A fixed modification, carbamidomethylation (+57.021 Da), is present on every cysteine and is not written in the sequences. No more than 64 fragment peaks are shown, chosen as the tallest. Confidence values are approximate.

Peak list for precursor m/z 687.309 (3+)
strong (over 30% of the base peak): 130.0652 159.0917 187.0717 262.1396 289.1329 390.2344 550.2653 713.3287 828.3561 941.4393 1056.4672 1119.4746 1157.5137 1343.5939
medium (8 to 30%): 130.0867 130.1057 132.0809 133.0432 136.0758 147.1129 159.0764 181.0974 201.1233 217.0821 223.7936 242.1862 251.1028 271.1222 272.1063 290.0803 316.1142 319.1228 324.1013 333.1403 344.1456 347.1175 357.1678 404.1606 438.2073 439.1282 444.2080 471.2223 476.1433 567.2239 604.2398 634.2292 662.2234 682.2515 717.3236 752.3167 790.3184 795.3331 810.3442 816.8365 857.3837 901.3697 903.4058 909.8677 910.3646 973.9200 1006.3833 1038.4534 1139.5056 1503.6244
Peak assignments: 130.0867 is y1-NH3 | 133.0432 is imm. C(cam) | 136.0758 is imm. Y | 147.1129 is y1 | 159.0764 is internal GE-CO | 159.0917 is imm. W | 187.0717 is internal GE | 217.0821 is internal TD | 242.1862 is b2 | 262.1396 is y2 | 289.1329 is internal CK | 290.0803 is internal EC | 316.1142 is internal GEE | 319.1228 is internal CW-CO | 324.1013 is internal YC | 344.1456 is internal DLD | 347.1175 is internal CW | 357.1678 is y5²⁺ | 390.2344 is y3 | 404.1606 is internal CKD | 439.1282 is internal DYC | 444.2080 is internal KGEE | 471.2223 is y7²⁺ | 476.1433 is internal GEEC | 550.2653 is y4 | 567.2239 is internal DYCK | 713.3287 is y5 | 717.3236 is b6 | 752.3167 is y11²⁺ | 810.3442 is y6-H2O | 816.8365 is y12²⁺ | 828.3561 is y6 | 903.4058 is b7 | 909.8677 is y14²⁺ | 910.3646 is y14²⁺+i | 941.4393 is y7 | 973.9200 is y15²⁺ | 1038.4534 is y8-H2O | 1056.4672 is y8 | 1119.4746 is b9 | 1139.5056 is y9-H2O | 1157.5137 is y9 | 1343.5939 is y10 | 1503.6244 is y11
Match: IKGEECWTDLDYCKDK
ID confidence: confident, 99%
Other contenders: none
Molecular formula: C88H134N22O31S2
Backbone bonds with an ion: 14 of 15
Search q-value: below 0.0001
Protein's organism: Cajanus cajan

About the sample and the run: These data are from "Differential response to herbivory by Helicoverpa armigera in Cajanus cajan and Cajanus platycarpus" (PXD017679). Species of origin: Cajanus cajan. Sample details: material: leaf. Proteins were cut into peptides with trypsin. Mass spectrometer: Q Exactive HF.